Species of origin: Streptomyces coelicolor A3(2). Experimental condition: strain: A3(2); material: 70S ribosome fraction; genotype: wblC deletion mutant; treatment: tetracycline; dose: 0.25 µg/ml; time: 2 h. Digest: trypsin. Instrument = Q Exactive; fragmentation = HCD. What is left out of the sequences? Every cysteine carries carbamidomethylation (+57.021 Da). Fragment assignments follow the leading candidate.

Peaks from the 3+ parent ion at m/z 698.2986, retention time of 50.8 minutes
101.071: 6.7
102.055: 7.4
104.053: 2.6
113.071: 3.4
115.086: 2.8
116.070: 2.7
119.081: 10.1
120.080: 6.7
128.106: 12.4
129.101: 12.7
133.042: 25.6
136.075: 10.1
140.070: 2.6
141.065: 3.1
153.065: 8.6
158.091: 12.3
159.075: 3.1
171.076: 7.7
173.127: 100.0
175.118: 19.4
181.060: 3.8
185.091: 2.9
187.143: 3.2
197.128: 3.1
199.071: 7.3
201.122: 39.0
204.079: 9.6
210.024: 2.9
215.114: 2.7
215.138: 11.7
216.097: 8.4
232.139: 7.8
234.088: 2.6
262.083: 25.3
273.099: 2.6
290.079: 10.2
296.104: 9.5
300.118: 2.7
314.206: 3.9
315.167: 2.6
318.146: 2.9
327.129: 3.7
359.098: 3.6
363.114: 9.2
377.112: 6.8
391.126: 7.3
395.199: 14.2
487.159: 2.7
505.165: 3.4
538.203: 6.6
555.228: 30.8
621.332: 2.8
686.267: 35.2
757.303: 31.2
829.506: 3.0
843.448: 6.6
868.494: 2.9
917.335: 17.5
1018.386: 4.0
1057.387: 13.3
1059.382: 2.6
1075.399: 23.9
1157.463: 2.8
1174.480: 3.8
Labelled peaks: {"101.071": "imm(Q)", "102.055": "imm(E)", "104.053": "imm(M)", "133.042": "imm(C(cam))", "136.075": "imm(Y)", "141.065": "internal-GT-H2O", "158.091": "y1-NH3", "159.075": "internal-GT", "173.127": "a2", "175.118": "y1", "187.143": "internal-LT-CO", "197.128": "internal-LT-H2O", "201.122": "b2", "215.114": "y2-NH3", "215.138": "internal-LT", "216.097": "internal-SQ", "232.139": "y2", "234.088": "internal-TC-CO", "262.083": "internal-TC", "290.079": "internal-CE", "314.206": "b3", "359.098": "internal-CES-H2O", "363.114": "internal-CAM", "377.112": "internal-CES", "391.126": "internal-TCE", "395.199": "y3", "505.165": "internal-CESQ", "538.203": "y9²⁺", "555.228": "y4", "686.267": "y5", "757.303": "y6", "917.335": "y7", "1018.386": "y8", "1057.387": "y9-H2O", "1075.399": "y9", "1157.463": "y10-NH3", "1174.480": "y10"}
Leading candidate: SILTCESQVGTCAMCYGR 0.99
Modifications: only the fixed ones
Formula: C83H137N25O30S4
Calculated mass: 2091.8846 Da
Precursor mass error: -5.1 ppm
Cleavages seen: 12 of 17
From protein: DNA-directed RNA polymerase subunit beta' (rpoC, Q8CJT1)
Location: 958-975
Taxon: Streptomyces coelicolor
Neutral mass: 2091.874 Da